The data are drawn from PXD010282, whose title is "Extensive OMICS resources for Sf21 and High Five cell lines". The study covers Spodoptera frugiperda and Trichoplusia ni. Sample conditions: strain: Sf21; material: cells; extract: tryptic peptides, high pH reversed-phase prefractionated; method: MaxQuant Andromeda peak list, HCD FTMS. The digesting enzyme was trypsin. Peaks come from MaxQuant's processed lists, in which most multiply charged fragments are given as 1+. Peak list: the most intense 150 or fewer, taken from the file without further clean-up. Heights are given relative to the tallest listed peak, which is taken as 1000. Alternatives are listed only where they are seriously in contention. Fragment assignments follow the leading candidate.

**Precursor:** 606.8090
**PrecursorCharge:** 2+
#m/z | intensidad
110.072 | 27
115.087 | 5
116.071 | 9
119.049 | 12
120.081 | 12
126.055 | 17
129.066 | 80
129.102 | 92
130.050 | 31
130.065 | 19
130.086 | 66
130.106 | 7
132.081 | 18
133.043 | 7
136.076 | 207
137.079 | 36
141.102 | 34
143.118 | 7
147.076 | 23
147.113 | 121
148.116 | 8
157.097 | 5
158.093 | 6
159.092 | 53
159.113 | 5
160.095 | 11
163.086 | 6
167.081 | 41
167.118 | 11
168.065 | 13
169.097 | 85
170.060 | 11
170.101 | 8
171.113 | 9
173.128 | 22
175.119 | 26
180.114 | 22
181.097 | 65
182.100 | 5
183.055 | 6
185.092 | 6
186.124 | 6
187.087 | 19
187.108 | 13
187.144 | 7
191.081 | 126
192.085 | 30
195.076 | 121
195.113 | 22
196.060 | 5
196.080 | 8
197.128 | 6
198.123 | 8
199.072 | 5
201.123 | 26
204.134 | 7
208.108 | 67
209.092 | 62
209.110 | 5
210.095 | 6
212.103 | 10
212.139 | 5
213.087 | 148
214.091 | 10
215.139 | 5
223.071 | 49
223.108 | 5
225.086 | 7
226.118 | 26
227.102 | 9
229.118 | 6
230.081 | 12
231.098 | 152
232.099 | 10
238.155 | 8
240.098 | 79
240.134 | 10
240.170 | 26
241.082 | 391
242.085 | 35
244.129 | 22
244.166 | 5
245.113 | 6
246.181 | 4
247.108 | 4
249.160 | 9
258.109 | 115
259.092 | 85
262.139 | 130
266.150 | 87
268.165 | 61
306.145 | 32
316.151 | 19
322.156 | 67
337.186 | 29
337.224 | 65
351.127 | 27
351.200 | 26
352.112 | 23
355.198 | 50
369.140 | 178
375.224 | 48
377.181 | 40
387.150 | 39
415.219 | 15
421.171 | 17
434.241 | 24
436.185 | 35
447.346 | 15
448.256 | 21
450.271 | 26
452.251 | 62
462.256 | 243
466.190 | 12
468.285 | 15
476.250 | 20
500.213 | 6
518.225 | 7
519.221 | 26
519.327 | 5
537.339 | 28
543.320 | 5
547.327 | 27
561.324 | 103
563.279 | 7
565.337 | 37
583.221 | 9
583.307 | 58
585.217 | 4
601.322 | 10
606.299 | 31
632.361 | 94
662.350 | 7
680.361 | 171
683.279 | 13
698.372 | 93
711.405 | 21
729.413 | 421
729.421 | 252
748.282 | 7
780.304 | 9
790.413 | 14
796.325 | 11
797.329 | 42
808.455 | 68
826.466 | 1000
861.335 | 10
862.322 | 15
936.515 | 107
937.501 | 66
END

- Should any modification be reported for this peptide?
  Modifications to report: none.

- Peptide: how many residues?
  11 amino acid residues.

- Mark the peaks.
  147.113 is y1, 262.139 is y2, 375.224 is y3, 462.256 is y4, 561.324 is y5, 632.361 is y6, 729.413 is y7, 826.466 is y8, 259.092 is b2, 387.150 is b3, 129.102 is y1-H2O, 130.086 is y1-NH3, 244.129 is y2-H2O, 245.113 is y2-NH3, 711.405 is y7-H2O, 808.455 is y8-H2O, 936.515 is y9-H2O, 937.501 is y9-NH3, 241.082 is b2-H2O, 369.140 is b3-H2O, 466.190 is b4-H2O, 231.098 is a2, 141.102 is PA-CO internal, 143.118 is AV-CO internal, 159.113 is VS-CO internal, 167.118 is PP-CO internal, 169.097 is PA internal, 171.113 is AV internal, 173.128 is SL-CO internal, 187.108 is VS internal, 195.113 is PP internal, 198.123 is QP-CO internal, 201.123 is SL internal, 226.118 is QP internal, 229.118 is LD internal, 240.098 is EQ-H2O internal, 258.109 is EQ internal, 266.150 is PPA internal, 268.165 is PAV internal, 316.151 is SLD internal, 355.198 is PAVS internal, 415.219 is VSLD internal, 452.251 is PPAVS internal, 468.285 is PAVSL internal, 565.337 is PPAVSL internal, 583.307 is PAVSLD internal, 148.116 is y1 13C, 170.101 is PA internal 13C, 232.099 is a2 13C, 242.085 is b2-H2O 13C

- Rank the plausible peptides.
  - EEQPPAVSLDK: 99%